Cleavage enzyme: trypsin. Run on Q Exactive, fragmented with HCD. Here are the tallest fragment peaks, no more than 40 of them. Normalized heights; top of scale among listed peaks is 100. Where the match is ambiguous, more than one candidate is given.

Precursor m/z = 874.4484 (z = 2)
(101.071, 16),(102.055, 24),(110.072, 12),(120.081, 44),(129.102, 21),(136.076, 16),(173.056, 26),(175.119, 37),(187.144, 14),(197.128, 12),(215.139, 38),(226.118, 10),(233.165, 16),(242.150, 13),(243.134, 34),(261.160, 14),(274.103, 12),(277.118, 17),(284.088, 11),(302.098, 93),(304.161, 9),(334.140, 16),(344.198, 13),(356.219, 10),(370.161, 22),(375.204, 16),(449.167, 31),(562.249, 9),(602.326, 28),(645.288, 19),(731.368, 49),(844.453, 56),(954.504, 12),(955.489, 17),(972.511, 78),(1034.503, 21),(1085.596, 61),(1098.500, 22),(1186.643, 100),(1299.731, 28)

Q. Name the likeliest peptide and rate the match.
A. DGEFLTLQIENLAER 99%

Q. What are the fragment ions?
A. imm(Q) at 101.071, imm(E) at 102.055, imm(F) at 120.081, b(2) at 173.056, y(1) at 175.119, int LT-28 at 187.144, int LT-18 at 197.128, int LT at 215.139, int FL-28 at 233.165, int LQ at 242.150, int IE at 243.134, int FL at 261.160, a(3) at 274.103, int EF at 277.118, b(3)-18 at 284.088, b(3) at 302.098, y(2) at 304.161, int GEF at 334.140, b(4) at 449.167, b(5) at 562.249, y(5) at 602.326, b(6)-18 at 645.288, y(6) at 731.368, y(7) at 844.453, y(8)-18 at 954.504, y(8)-17 at 955.489, y(8) at 972.511, y(9) at 1085.596, y(10) at 1186.643, y(11) at 1299.731